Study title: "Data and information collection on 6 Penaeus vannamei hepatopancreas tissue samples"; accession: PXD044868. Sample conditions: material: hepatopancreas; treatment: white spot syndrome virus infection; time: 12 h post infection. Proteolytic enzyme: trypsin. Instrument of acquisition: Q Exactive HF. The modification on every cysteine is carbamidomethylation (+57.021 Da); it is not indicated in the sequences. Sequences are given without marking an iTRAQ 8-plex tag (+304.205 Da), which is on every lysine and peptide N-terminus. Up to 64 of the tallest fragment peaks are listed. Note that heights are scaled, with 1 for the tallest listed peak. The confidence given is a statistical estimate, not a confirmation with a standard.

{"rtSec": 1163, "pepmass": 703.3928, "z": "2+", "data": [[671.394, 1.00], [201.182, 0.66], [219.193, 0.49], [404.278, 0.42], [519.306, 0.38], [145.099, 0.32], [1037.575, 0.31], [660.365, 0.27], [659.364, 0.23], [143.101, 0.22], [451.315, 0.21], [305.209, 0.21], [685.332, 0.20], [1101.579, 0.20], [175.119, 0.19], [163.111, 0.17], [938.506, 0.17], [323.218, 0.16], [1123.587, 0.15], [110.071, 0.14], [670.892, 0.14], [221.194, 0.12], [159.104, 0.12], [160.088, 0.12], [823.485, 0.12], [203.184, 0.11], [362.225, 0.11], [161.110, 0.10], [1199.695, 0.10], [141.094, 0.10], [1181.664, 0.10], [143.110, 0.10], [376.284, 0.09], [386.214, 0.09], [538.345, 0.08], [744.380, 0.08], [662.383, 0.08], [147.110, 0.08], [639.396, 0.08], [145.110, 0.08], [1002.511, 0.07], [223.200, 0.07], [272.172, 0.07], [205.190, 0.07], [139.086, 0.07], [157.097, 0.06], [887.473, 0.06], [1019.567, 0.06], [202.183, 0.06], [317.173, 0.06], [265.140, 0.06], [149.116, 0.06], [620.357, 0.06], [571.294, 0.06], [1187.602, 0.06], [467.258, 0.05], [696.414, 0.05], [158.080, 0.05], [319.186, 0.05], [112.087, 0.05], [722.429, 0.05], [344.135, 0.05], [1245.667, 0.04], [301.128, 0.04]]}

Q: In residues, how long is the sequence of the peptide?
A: 7 amino acid residues.

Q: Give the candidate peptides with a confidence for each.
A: VDTM[+15.9949]TSK
Chance of being right: 99%

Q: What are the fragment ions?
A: 671.394: p-CH4SO^2, 404.278: b1, 519.306: b2, 451.315: y1, 305.209: intact tag, 938.506: y6-CH4SO, 376.284: a1, 538.345: y2, 639.396: y3, 1002.511: y6, 887.473: y5, 620.357: b3, 722.429: y4-CH4SO

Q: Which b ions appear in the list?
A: b1, b2 and b3.